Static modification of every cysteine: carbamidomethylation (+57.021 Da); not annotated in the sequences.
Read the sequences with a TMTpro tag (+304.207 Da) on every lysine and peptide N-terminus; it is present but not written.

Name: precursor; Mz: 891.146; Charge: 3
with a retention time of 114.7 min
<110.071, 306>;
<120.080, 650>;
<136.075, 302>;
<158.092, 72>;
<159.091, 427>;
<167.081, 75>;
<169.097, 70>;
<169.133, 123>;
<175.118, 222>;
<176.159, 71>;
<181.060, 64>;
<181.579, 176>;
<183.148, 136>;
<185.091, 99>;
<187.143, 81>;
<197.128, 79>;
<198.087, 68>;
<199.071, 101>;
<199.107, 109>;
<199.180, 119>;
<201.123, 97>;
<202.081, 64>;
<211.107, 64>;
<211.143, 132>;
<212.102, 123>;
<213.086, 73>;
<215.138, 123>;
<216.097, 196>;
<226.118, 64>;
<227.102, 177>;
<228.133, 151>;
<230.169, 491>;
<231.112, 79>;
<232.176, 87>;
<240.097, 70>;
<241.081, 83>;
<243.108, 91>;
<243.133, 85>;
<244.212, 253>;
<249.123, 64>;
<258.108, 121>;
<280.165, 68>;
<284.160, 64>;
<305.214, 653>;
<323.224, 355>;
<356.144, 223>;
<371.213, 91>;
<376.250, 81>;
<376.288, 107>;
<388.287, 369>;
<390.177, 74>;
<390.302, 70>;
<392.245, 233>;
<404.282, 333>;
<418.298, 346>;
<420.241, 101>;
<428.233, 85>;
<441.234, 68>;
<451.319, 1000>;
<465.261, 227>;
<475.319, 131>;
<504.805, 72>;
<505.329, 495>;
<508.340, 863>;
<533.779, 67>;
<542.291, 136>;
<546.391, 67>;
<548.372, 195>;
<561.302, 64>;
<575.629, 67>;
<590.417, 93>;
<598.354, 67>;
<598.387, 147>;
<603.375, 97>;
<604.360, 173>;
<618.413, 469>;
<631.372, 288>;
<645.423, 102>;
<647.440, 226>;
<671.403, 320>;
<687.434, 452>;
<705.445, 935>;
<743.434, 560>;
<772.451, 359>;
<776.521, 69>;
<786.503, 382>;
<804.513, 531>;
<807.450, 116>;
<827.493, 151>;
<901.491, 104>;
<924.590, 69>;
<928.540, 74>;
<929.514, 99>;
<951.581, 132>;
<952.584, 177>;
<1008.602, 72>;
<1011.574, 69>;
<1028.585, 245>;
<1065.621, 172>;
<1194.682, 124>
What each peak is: 451.32 y1+ +K, 508.34 y2+ +G, 671.40 y3+ +Y, 772.45 y4+ +T, 901.49 y5+ +E, 392.25 b1+ +S, 505.33 b2+ +L, 618.41 b3+ +L, 705.45 b4+ +S, 804.51 b5+ +V, 951.58 b6+ +F, 1008.60 b7+ +G, 1065.62 b8+ +G, 687.43 b4-H2O+, 786.50 b5-H2O+, 590.42 a3+, 776.52 a5+, 243.11 internal GGQ, 390.18 internal FGGQ, 120.08 imm F, 136.08 imm Y, 305.21 whole tag
Peptide call: SLLSVFGGQFTNSQETYGK 0.99
Modified residues: only the fixed ones
Chemical formula: C108[13C]14H189N25[15N]4O37
Calculated monoisotopic mass: 2670.4150 Da
Matched intensity: 43%
Bond coverage: 13 of 18
Order not shown by the fragments: Q9-Q14

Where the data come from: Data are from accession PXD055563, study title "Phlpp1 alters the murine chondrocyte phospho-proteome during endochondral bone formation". The analysed material came from Mus musculus. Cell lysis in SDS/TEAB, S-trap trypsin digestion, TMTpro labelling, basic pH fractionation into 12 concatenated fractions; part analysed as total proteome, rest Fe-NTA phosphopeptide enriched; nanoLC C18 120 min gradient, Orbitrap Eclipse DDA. Sample details: material: chondrocytes; extract: total protein (unenriched); fraction: 11. Digested with trypsin.